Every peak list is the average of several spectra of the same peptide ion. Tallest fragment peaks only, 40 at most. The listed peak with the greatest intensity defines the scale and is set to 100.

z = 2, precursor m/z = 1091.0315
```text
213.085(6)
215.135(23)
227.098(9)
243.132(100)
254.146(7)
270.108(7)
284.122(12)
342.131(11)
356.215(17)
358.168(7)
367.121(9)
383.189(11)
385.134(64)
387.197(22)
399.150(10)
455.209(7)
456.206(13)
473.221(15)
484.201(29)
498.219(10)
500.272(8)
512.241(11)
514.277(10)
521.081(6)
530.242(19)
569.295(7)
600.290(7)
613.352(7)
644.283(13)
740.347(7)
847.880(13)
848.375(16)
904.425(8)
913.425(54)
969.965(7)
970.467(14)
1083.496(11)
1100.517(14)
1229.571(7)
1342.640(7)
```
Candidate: LEIPDGDVLENKDVNGPEDL
Confidence in the match: fairly high, 90%
Elemental formula: C93H149N23O37
Cleavages seen: 9 of 19
Fragment ions:
```text
213.085(6) internal PD
215.135(23) a2
227.098(9) internal PE
243.132(100) b2
254.146(7) unassigned
270.108(7) internal PDG
284.122(12) internal GPE
342.131(11) internal PED
356.215(17) b3
358.168(7) internal NKD
367.121(9) unassigned
383.189(11) internal IPDG
385.134(64) internal PDGD
387.197(22) unassigned
399.150(10) internal GPED
455.209(7) y4-18
456.206(13) unassigned
473.221(15) y4
484.201(29) internal PDGDV
498.219(10) unassigned
500.272(8) unassigned
512.241(11) unassigned
514.277(10) unassigned
521.081(6) unassigned
530.242(19) y5
569.295(7) unassigned
600.290(7) unassigned
613.352(7) unassigned
644.283(13) y6
740.347(7) b7
847.880(13) unassigned
848.375(16) unassigned
904.425(8) y17-18^2+
913.425(54) y17^2+
969.965(7) y18^2+
970.467(14) y18^2+ 13C
1083.496(11) y10-17
1100.517(14) y10
1229.571(7) y11
1342.640(7) y12
```

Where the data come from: Organism(s): Zea mays. The fragments were produced by CID.